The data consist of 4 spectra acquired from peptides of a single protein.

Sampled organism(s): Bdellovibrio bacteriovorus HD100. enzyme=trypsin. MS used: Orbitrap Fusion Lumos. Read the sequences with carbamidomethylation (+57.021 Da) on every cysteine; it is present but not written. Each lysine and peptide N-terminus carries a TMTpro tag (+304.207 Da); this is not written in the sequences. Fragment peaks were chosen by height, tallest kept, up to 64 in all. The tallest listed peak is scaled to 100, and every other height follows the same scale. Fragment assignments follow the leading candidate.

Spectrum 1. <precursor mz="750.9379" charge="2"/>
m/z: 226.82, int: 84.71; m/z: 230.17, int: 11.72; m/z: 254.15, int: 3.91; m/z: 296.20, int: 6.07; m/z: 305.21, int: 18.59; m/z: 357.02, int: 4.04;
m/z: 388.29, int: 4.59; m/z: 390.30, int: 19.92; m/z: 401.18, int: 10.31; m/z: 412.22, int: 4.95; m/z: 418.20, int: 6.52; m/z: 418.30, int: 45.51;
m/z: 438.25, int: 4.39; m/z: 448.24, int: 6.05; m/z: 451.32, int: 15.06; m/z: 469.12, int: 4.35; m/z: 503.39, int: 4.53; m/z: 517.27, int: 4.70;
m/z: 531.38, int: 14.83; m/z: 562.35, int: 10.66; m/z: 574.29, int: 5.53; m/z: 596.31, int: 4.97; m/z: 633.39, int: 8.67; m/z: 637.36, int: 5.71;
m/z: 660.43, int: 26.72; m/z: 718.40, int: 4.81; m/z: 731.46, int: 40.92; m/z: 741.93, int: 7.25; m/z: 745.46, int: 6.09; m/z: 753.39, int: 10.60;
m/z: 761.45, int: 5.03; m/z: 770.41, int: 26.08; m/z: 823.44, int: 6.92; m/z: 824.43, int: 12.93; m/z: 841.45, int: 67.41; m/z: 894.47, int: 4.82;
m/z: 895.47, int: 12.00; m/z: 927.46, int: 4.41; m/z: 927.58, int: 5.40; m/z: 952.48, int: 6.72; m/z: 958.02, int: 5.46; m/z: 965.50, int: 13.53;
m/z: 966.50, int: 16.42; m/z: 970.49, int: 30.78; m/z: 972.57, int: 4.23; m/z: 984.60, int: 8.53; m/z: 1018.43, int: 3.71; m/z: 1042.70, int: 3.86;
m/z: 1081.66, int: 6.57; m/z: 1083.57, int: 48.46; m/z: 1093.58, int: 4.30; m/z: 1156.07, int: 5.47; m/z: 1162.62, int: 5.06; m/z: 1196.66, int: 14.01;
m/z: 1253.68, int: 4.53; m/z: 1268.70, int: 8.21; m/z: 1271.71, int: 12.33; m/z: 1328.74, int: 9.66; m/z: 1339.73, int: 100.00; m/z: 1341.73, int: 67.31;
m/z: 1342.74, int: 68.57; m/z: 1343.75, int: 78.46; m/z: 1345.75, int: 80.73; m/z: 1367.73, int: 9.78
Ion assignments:
mz,ion
418.20,y4
517.27,y5 +V
574.29,y6 +G
770.41,y8 +PV
841.45,y9 +A
970.49,y10 +E
1083.57,y11 +L
418.30,b1 +L
531.38,b2 +L
660.43,b3 +E
731.46,b4 +A
927.58,b6 +PV
984.60,b7 +G
401.18,y4-NH3
753.39,y8-NH3
823.44,y9-H2O
824.43,y9-NH3
952.48,y10-H2O
390.30,a1
503.39,a2
741.93,precursor-H2O++
254.15,internal PVG
305.21,tag ion
Leading candidate: LLEAPVGVGGER 0.99

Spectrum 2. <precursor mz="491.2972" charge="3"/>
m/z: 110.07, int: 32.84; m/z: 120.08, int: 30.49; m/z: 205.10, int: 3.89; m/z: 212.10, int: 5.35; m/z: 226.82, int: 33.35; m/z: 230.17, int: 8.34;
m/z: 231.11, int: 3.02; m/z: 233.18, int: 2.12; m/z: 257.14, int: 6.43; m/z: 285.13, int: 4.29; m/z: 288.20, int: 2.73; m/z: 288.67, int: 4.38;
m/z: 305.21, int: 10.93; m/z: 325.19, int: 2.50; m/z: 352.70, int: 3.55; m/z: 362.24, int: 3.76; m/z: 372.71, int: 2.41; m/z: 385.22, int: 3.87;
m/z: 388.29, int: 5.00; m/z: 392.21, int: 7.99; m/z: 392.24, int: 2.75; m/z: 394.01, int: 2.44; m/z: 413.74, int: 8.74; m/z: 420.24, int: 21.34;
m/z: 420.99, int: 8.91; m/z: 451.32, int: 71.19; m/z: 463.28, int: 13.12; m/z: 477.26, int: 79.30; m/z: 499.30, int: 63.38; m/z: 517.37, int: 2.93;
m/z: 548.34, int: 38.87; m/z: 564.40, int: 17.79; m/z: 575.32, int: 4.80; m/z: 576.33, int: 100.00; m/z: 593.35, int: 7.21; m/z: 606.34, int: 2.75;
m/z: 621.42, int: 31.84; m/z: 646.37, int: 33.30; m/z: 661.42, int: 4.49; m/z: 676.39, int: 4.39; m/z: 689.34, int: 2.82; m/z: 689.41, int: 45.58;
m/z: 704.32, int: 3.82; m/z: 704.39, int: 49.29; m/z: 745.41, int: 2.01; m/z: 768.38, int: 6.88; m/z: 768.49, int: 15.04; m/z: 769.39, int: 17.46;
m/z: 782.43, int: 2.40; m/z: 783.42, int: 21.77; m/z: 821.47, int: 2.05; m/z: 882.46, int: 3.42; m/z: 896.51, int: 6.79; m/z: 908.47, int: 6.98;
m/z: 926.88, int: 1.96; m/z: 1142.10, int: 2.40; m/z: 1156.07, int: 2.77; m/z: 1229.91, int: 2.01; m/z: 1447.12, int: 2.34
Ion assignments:
mz,ion
451.32,y1 +K
564.40,y2 +L
621.42,y3 +G
768.49,y4 +F
420.24,b1 +D
477.26,b2 +G
576.33,b3 +V
704.39,b4 +Q
908.47,b6 +FG
392.24,a1
548.34,a3
676.39,a4
205.10,internal FG
120.08,imm. F
305.21,tag ion
Leading candidate: DGVQFGLK 0.99
Looks chimeric with: DGVIHFPNIR, charge 3, m/z 491.28; its peaks: y2 288.20, y4 499.30, y5 646.37, b4 689.41, y6 783.42, y7 896.51

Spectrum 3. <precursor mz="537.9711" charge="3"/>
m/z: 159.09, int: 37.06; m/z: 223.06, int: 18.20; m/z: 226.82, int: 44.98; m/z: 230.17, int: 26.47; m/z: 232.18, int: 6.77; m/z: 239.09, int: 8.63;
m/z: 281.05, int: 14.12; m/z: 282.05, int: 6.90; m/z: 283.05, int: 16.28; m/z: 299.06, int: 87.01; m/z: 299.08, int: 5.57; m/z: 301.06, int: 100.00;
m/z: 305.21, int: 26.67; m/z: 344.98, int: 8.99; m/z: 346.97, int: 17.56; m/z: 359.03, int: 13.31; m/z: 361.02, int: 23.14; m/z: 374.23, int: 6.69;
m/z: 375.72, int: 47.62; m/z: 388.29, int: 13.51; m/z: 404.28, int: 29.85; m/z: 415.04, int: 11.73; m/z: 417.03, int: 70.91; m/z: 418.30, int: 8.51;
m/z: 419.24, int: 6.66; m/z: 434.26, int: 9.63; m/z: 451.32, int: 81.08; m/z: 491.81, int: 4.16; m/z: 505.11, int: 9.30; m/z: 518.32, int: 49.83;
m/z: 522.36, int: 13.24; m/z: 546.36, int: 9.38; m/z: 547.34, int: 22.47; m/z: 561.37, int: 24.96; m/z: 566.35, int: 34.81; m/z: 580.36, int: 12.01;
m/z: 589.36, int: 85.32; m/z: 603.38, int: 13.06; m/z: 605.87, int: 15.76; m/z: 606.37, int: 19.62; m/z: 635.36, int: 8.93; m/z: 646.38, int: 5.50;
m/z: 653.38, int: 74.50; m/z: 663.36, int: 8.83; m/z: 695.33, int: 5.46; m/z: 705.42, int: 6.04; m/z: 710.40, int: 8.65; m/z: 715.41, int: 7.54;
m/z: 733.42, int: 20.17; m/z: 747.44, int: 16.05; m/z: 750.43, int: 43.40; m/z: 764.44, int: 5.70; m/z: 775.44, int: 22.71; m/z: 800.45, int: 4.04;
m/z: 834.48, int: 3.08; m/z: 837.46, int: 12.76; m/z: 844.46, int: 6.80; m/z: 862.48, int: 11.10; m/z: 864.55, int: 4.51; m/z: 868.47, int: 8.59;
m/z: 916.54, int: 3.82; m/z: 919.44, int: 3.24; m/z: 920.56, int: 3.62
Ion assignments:
mz,ion
451.32,y1 +K
566.35,y2 +D
653.38,y3 +S
750.43,y4 +P
375.72,y4++
837.46,y5 +S
419.24,y5++
404.28,b1 +V
518.32,b2 +N
589.36,b3 +A
775.44,b4 +W
862.48,b5 +S
635.36,y3-H2O
844.46,b5-H2O
561.37,a3
747.44,a4
834.48,a5
159.09,imm. W
305.21,tag ion
Leading candidate: VNAWSPSDK 0.99

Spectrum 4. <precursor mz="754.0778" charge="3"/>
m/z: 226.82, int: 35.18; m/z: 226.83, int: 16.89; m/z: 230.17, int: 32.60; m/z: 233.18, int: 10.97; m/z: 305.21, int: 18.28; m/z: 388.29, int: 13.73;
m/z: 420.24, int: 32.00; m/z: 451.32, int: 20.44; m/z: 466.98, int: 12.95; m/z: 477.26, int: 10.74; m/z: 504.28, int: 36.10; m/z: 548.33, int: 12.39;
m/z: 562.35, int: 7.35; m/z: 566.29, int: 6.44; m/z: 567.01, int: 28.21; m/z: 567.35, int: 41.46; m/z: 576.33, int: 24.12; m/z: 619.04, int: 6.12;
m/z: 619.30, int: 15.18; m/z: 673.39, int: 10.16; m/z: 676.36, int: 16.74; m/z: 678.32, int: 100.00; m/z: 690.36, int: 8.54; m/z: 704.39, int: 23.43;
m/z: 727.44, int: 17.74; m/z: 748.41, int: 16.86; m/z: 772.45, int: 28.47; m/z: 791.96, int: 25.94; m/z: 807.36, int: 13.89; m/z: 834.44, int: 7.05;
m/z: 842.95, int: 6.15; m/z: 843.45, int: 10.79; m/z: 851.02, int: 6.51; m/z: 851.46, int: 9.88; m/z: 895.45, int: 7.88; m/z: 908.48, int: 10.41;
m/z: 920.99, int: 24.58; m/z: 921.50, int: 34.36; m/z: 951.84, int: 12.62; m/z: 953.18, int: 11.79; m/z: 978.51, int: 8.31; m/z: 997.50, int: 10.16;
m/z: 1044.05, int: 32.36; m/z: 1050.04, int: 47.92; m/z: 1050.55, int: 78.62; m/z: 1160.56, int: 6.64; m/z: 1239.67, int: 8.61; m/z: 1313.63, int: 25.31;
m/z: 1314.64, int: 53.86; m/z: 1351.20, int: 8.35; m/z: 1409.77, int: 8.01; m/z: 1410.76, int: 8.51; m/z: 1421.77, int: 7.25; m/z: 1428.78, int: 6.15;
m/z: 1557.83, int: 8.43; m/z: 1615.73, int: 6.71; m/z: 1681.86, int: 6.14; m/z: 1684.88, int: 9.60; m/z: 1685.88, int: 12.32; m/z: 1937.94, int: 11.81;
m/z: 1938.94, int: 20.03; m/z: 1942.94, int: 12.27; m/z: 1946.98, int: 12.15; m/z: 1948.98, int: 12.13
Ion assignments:
mz,ion
678.32,y6
807.36,y7 +E
1239.67,y8 +K
1409.77,y10 +GL
1684.88,y12 +QF
842.95,y12++
920.99,y14++ +GV
420.24,b1 +D
477.26,b2 +G
576.33,b3 +V
704.39,b4 +Q
851.46,b5 +F
908.48,b6 +G
727.44,b8++ +LK
791.96,b9++ +E
834.44,b5-NH3
548.33,a3
748.41,precursor-NH3+++
305.21,tag ion
843.45,y12++ M+1
921.50,y14++ M+1
1410.76,y10 M+1
1685.88,y12 M+1
Leading candidate: DGVQFGLKEPGSFDR 0.99

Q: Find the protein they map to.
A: NOL1/NOP2/Sun domain family member 4 (Bd1019, Q6MP46).

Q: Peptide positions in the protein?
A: VNAWSPSDK (36-44), DGVQFGLK (163-170), DGVQFGLKEPGSFDR (163-177), LLEAPVGVGGER (258-269).

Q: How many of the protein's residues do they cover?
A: Covered residues: 36/296 (12%).